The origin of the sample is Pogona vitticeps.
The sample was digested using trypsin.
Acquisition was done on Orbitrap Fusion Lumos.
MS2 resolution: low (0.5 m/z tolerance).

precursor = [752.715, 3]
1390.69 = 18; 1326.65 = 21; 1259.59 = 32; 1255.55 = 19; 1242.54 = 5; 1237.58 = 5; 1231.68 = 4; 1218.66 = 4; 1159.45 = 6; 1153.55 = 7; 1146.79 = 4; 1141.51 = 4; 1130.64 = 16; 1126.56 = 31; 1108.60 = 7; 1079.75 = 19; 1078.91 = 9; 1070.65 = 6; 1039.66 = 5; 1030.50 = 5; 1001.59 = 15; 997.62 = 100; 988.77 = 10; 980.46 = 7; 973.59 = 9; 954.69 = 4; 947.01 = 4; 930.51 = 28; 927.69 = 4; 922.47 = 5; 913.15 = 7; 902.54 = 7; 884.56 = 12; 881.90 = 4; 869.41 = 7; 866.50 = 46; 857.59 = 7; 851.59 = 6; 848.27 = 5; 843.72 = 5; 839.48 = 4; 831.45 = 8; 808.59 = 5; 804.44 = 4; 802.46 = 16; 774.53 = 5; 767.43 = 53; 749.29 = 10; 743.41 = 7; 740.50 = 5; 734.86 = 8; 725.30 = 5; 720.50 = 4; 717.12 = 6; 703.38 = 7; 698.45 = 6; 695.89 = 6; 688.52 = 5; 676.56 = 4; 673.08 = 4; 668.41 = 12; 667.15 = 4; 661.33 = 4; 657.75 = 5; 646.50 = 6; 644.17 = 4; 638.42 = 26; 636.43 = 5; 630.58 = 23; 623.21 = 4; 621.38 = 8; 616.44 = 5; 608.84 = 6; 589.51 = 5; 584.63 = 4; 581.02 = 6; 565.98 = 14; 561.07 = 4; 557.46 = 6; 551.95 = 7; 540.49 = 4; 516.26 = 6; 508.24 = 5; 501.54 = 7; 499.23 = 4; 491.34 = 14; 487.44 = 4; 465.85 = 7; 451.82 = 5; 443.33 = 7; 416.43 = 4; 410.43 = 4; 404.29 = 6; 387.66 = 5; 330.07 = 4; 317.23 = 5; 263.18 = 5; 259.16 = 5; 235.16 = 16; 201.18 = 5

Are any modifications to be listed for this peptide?
None to report.

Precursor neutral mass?
Applying (m/z − 1.00728) × 3 yields 2255.123 Da.

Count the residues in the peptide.
20 amino acid residues.

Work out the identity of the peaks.
997.62 -> y9 or y18^2 | 767.43 -> y7 | 866.50 -> y8 | 1259.59 -> b11 | 1126.56 -> y10 | 930.51 -> b8 | 638.42 -> y6 | 630.58 -> b11^2 | 1326.65 -> y12 | 1255.55 -> y11 | 1390.69 -> b12 | 802.46 -> b7 | 1130.64 -> b10 | 235.16 -> a2 | 1001.59 -> b9 | 491.34 -> y5 | 565.98 -> b10^2 | 988.77 -> y18-H2O^2 | 1078.91 -> y19^2 | 973.59 -> a9 | 621.38 -> y6-NH3 or b11-H2O^2 | 703.38 -> b6 | 980.46 -> y9-NH3 | 404.29 -> y4 | 695.89 -> b12^2 | 317.23 -> y3 | 263.18 -> b2 | 589.51 -> b5

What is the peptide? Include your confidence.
{"VYGLRNVQAEEMVEFSSGLK": 0.99}